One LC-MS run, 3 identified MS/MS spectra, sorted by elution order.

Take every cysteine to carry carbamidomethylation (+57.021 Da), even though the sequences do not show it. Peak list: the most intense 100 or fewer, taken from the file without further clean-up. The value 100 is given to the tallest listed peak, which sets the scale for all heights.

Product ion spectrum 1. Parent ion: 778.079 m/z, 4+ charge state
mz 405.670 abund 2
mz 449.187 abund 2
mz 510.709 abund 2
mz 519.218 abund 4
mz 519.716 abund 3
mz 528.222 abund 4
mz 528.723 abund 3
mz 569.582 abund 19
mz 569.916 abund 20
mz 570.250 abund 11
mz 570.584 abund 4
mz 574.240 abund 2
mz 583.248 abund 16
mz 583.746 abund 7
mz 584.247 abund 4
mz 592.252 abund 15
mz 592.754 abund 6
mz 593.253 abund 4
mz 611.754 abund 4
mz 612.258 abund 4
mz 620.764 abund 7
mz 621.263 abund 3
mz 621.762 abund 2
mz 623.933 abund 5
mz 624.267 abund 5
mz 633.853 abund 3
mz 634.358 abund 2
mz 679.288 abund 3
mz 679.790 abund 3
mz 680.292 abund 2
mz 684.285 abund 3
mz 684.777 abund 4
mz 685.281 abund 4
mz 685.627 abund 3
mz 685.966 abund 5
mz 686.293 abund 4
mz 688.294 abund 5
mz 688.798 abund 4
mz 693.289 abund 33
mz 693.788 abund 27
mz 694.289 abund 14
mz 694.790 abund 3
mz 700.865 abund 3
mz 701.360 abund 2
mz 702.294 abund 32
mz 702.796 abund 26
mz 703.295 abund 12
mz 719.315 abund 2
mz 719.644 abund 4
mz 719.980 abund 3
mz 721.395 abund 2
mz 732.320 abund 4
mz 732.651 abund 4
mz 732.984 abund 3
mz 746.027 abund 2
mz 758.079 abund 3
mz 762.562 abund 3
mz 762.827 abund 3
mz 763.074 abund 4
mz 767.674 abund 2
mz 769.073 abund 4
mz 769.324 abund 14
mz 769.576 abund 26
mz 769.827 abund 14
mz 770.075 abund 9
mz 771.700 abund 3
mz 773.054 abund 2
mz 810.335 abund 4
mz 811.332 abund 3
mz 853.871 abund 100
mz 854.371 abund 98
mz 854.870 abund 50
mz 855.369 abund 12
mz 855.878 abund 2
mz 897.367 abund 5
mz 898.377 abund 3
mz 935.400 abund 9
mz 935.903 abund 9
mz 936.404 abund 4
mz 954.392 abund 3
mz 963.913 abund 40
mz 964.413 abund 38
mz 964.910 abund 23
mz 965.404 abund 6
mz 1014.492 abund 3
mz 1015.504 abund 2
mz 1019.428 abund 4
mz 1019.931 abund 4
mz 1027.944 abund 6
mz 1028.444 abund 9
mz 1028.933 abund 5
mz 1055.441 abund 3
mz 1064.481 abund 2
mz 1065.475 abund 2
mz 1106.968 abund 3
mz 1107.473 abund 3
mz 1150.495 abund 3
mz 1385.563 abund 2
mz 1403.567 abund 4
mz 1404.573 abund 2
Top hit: FRM[+15.9949]CQASGTQGYPCEGTGEEVKPCSEK
Match probability: 90%
Intensity explained: 82%
Measured neutral mass: 3108.287 Da
Peak identities:
y15(2+)	853.871
y15(2+) iso1	854.371
y15(2+) iso2	854.870
y17(2+)	963.913
y17(2+) iso1	964.413
b12-H2O(2+)	693.289
b12(2+)	702.294
b12-H2O(2+) iso1	693.788
b12(2+) iso1	702.796
y17(2+) iso2	964.910
y15(3+) iso1	569.916
y15(3+)	569.582
b10-H2O(2+)	583.248
b10(2+)	592.252
b12-H2O(2+) iso2	694.289
y15(2+) iso3	855.369
b12(2+) iso2	703.295
y15(3+) iso2	570.250
y18(2+) iso1	1028.444
y16(2+)	935.400
y16(2+) iso1	935.903
b11(2+)	620.764
b10-H2O(2+) iso1	583.746
b10(2+) iso1	592.754
y17(2+) iso3	965.404
y18(2+)	1027.944
b7	897.367
y16(3+) iso1	624.267
y18(3+) iso1	685.966
y16(3+)	623.933
b12	1403.567
y16(2+) iso2	936.404
b6	810.335
b10(2+) iso2	593.253
y15(3+) iso3	570.584
b9(2+)	528.222
b9-H2O(2+)	519.218
b10-H2O(2+) iso2	584.247
y18-NH3(2+) iso1	1019.931
y18-NH3(2+)	1019.428
y19(3+) iso1	719.644
b11-H2O(2+)	611.754
b11-H2O(2+) iso1	612.258
b11(2+) iso1	621.263
y18(3+)	685.627
b12-H2O(2+) iso3	694.790
y21(2+)	1150.495
y20(2+)	1106.968
b9(2+) iso1	528.723
y19(3+) iso2	719.980
b8	954.392
b7 iso1	898.377
y20(2+) iso1	1107.473
b9	1055.441
b9-H2O(2+) iso1	519.716
b6 iso1	811.332
y19(3+)	719.315
b7(2+)	449.187
b11(2+) iso2	621.762
b12 iso1	1404.573
b12-H2O	1385.563
b6(2+)	405.670

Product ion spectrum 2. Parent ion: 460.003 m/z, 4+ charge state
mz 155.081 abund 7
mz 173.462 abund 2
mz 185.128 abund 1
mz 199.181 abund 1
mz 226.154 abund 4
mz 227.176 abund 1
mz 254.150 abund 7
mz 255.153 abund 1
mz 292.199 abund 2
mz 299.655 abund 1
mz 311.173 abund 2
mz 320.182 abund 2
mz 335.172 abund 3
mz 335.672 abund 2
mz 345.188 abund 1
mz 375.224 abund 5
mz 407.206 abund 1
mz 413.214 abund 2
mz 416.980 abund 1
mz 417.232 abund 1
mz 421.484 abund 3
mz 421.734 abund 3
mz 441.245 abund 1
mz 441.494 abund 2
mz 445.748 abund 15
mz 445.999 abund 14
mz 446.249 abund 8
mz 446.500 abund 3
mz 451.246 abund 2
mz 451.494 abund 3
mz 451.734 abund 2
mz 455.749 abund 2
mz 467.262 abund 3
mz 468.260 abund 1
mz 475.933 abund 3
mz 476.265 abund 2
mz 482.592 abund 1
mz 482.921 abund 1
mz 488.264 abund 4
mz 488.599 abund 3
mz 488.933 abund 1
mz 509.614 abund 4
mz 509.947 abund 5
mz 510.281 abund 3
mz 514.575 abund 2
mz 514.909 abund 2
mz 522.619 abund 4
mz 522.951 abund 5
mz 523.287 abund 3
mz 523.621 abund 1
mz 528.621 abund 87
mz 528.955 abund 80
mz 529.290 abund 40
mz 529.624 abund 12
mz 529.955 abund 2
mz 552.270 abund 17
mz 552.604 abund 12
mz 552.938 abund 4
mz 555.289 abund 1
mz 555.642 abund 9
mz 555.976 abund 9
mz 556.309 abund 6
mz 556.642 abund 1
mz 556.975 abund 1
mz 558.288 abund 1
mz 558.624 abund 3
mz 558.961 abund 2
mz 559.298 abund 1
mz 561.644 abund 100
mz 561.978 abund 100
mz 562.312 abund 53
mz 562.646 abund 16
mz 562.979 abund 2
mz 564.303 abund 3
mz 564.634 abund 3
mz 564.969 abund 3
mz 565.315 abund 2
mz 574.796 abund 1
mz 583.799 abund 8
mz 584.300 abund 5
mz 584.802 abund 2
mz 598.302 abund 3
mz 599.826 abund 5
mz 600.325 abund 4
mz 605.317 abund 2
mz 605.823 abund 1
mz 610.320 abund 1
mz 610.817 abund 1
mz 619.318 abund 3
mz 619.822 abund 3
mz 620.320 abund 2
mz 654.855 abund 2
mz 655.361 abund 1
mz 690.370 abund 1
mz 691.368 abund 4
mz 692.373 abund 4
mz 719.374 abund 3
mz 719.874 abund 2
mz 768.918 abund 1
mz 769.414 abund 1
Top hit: GPVGTARPLRDGGLDLDK
Match probability: 90%
Intensity explained: 77%
Measured neutral mass: 1835.983 Da
Peak identities:
y16(3+) iso1	561.978
y16(3+)	561.644
y15(3+)	528.621
y15(3+) iso1	528.955
y16(3+) iso2	562.312
y15(3+) iso2	529.290
y16(3+) iso3	562.646
y17(4+)	445.748
y17(4+) iso1	445.999
y15(3+) iso3	529.624
y17(4+) iso2	446.249
b2	155.081
b3	254.150
y14(3+) iso1	509.947
y3	375.224
y11(2+)	599.826
y14(3+)	509.614
y11(2+) iso1	600.325
a3	226.154
b15(3+)	488.264
b17(3+) iso1	564.634
y17(4+) iso3	446.500
b15(3+) iso1	488.599
y16(4+) iso1	421.734
y13(3+)	475.933
y14(3+) iso2	510.281
b17(3+) iso2	564.969
b17(3+)	564.303
y16(4+)	421.484
b4	311.173
y13(3+) iso1	476.265
precursor-NH3(4+)	455.749
b7(2+)	320.182
b15(3+) iso2	488.933
b3 iso1	255.153

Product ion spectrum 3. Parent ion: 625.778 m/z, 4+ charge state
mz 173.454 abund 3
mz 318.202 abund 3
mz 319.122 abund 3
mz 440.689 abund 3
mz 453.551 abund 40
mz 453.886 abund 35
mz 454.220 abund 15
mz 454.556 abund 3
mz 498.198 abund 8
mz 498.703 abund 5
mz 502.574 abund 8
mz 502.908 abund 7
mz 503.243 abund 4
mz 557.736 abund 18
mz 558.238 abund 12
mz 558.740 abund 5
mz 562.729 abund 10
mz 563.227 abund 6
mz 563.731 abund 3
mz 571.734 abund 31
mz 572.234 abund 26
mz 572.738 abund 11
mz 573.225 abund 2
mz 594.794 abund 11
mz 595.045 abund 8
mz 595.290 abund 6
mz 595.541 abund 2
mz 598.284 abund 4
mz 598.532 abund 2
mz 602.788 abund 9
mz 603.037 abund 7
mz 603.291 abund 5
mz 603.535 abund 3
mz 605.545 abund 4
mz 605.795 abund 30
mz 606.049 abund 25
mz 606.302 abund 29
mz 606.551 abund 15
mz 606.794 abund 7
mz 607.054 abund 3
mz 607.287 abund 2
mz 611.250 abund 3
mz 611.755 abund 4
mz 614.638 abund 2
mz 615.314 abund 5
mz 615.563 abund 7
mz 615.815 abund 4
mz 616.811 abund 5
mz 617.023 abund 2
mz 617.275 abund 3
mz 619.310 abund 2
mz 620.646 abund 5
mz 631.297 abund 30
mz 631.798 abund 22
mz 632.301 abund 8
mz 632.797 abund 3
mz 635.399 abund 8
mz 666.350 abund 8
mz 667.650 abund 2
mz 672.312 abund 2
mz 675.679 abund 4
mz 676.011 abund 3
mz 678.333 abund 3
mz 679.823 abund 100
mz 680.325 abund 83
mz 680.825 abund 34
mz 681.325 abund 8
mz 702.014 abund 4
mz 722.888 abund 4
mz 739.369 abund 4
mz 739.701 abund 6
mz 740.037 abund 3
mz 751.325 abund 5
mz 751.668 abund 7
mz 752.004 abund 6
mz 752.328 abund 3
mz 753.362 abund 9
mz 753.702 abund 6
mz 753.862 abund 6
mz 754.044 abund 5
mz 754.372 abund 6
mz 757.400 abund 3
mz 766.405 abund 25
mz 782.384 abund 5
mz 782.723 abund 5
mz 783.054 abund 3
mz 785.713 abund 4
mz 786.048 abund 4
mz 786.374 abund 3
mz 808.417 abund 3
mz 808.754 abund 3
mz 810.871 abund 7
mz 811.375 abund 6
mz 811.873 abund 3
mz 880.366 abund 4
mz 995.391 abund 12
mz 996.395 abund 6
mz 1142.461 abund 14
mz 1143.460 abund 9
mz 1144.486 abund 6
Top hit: FTFHSMEDFPPPDEYKPCQK
Match probability: 90%
Intensity explained: 59%
Measured neutral mass: 2499.083 Da
Peak identities:
y11(2+)	679.823
y11(2+) iso1	680.325
y11(3+)	453.551
y11(3+) iso1	453.886
y11(2+) iso2	680.825
b9(2+)	571.734
y10(2+)	631.297
b9(2+) iso1	572.234
y10(2+) iso1	631.798
y11(3+) iso2	454.220
b9	1142.461
b8	995.391
b9(2+) iso2	572.738
b9-H2O(2+)	562.729
b9 iso1	1143.460
y12(2+)	753.362
y11(2+) iso3	681.325
y10(2+) iso2	632.301
y12(3+)	502.574
b8(2+)	498.198
y13(2+)	810.871
y12(3+) iso1	502.908
y12(2+) iso1	753.862
b9-H2O(2+) iso1	563.227
b8 iso1	996.395
y13(2+) iso1	811.375
b6	751.325
b8(2+) iso1	498.703
y12(3+) iso2	503.243
b7	880.366
b10-H2O(2+) iso1	611.755
y13(2+) iso2	811.873
b6 iso1	752.328
b10-H2O(2+)	611.250
b7(2+)	440.689
b9-H2O(2+) iso2	563.731
y11(3+) iso3	454.556
y10(2+) iso3	632.797

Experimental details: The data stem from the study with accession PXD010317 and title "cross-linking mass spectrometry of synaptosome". The biological source of the sample is Mus musculus. Sample conditions: run type: fraction series; strain: C57BL/6; material: hippocampus; extract: synaptosome fraction; treatment: DSSO cross-linking; fraction: SCX fraction 18. Digestion enzyme: trypsin. These are CID spectra acquired on LTQ Orbitrap Elite.